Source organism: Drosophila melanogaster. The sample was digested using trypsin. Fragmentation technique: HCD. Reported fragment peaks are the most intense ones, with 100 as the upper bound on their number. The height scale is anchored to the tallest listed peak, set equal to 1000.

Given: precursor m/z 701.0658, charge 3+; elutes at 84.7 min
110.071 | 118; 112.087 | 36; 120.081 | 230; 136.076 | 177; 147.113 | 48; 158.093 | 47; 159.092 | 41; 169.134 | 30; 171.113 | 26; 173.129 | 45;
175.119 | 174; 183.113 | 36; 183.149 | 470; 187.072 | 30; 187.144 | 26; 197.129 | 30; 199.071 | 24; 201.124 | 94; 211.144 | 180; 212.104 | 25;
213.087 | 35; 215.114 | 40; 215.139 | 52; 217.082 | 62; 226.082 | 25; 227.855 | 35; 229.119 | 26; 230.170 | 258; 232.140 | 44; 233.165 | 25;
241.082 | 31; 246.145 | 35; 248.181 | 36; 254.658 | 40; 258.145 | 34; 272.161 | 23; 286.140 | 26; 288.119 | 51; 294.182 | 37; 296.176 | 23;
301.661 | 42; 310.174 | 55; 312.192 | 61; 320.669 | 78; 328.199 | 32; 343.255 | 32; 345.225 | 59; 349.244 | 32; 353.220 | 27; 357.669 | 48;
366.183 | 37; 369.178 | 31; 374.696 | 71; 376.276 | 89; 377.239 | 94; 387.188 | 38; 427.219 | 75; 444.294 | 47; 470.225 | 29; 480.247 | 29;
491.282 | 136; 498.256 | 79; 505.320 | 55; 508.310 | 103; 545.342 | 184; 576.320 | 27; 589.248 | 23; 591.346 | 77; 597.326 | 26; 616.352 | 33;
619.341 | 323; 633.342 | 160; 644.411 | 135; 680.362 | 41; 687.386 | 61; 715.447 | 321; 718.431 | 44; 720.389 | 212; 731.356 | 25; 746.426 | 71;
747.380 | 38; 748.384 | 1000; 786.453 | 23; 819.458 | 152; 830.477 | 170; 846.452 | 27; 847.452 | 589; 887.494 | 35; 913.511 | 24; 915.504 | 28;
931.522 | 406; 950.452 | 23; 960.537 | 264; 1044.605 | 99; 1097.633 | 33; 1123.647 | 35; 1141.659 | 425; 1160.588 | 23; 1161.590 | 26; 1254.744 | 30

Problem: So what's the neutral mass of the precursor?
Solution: 2100.176 Da, found by subtracting 1.00728 from the m/z and multiplying the difference by 3.

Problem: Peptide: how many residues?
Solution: A total of 17 residues.

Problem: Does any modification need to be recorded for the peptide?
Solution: Yes - a TMT 6/10/11-plex tag on the N-terminus.

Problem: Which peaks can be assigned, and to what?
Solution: 175.119 [y1], 232.140 [y2], 345.225 [y3], 444.294 [y4], 545.342 [y5], 644.411 [y6], 715.447 [y7], 830.477 [y8], 931.522 [y9], 1044.605 [y10], 1141.659 [y11], 1254.744 [y12], 377.239 [b1], 491.282 [b2], 619.341 [b3], 748.384 [b4], 847.452 [b5], 960.537 [b6], 158.093 [y1-NH3], 215.114 [y2-NH3], 328.199 [y3-NH3], 913.511 [y9-H2O], 1123.647 [y11-H2O], 731.356 [b4-NH3], 349.244 [a1], 591.346 [a3], 720.389 [a4], 819.458 [a5], 171.113 [AV internal], 173.129 [VT-CO internal], 183.113 [VT-H2O internal], 183.149 [LP-CO internal], 187.072 [DA internal], 187.144 [IT-CO internal], 197.129 [IT-H2O internal], 199.071 [TD-H2O internal], 201.124 [VT internal], 211.144 [LP internal], 215.139 [IT internal], 217.082 [TD internal], 229.119 [EV internal], 272.161 [AVT internal], 286.140 [DAV internal], 288.119 [TDA internal], 294.182 [PIT-H2O internal], 312.192 [PIT internal], 387.188 [TDAV internal], 427.219 [PITD internal], 498.256 [PITDA internal], 597.326 [PITDAV internal], 112.087 [immonium R-NH3], 120.081 [immonium F], 230.170 [whole tag]

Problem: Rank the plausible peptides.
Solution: (+229.16)-FNQEVLPITDAVTVIGR
Confidence: 99%
Not ruled out: nothing close